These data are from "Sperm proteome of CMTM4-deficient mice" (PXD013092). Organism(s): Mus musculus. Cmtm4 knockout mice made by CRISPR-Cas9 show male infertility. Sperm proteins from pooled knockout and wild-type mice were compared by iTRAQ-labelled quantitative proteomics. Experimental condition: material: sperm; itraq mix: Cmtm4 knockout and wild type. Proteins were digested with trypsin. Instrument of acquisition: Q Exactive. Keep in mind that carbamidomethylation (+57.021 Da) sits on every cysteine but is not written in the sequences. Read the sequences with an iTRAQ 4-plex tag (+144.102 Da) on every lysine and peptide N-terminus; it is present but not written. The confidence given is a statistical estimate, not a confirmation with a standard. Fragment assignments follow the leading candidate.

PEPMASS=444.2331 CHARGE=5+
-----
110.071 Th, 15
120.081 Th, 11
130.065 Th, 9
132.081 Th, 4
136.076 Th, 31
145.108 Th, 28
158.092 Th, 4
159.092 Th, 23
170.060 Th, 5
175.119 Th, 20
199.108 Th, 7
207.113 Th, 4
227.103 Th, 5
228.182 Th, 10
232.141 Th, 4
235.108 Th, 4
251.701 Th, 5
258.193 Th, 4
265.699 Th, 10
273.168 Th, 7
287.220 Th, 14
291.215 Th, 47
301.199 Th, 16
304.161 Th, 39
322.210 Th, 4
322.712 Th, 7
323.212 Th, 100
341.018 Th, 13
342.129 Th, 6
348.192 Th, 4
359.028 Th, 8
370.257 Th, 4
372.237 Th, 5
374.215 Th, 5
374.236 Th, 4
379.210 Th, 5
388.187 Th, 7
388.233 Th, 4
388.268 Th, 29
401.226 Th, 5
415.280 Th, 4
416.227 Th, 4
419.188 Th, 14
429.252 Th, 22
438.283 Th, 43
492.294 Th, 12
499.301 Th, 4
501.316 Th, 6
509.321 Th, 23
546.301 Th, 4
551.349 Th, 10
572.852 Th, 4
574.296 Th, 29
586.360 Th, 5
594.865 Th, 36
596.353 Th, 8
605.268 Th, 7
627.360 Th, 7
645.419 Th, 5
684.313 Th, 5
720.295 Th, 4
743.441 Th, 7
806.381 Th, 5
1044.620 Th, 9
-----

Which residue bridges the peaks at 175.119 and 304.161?
Peak-to-peak difference 129.042; matches glutamate (E), residue mass 129.043.

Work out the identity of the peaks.
145.11  whole tag
158.09  y1-NH3
159.09  W immonium
175.12  y1
258.19  b1
265.70  b2^2+
304.16  y2
323.21  b3^2+
342.13  int PED
415.28  int AAK
419.19  y3
429.25  b5^2+
499.30  int KPE
605.27  y4
627.36  int PDAAK
645.42  b3
720.30  y5

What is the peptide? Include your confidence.
IKDPDAAKPEDWDER, probable, 90%

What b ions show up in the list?
b1, b2, b3 and b5.

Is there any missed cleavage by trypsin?
Missed after K2; count 1.

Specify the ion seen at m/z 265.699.
m/z 265.699: b2^2+, the first 2 residues (IK), charge 2+.